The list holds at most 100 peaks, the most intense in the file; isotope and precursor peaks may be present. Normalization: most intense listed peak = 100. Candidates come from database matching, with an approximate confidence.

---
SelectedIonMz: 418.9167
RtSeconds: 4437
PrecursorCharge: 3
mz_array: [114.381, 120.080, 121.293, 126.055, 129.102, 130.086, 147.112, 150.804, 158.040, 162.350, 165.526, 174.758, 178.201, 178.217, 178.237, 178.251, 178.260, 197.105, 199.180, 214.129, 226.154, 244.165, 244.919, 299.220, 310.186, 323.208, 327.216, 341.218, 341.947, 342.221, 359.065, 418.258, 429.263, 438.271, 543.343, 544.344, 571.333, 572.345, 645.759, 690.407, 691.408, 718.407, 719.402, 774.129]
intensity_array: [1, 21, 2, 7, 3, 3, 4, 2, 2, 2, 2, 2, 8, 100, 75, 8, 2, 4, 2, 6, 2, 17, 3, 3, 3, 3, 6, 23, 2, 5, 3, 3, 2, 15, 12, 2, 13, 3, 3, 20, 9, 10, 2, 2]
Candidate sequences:
  GRIPFFVPPPK | high
Formula: C63H95N15O12 | Precursor mass error: -0.2 ppm | Explained intensity: 44% | Backbone bonds with an ion: 8 of 10 | Neutral mass: 1253.728 Da | Residues the ladder does not order: G1-R2, P4-F5
Ion assignments: 120.08 -> immonium F | 129.10 -> y1-H2O | 130.09 -> y1-NH3 | 147.11 -> y1 | 197.11 -> b2-NH3 | 214.13 -> b2 | 226.15 -> y2-H2O | 244.17 -> y2 | 299.22 -> a3 | 310.19 -> b3-NH3 | 323.21 -> y3-H2O | 327.22 -> b3 | 341.22 -> y3 | 342.22 -> y3 M+1 | 438.27 -> y4 | 543.34 -> a5 | 544.34 -> a5 M+1 | 571.33 -> b5 | 690.41 -> a6 | 691.41 -> a6 M+1 | 718.41 -> b6

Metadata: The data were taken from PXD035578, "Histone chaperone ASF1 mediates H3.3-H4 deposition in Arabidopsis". The sample was obtained from Arabidopsis thaliana. Sample details: strain: Col-0; method: IP-MS, 140 min gradient, Orbitrap. Digestion of the proteins employed trypsin. The spectra were recorded with HCD fragmentation.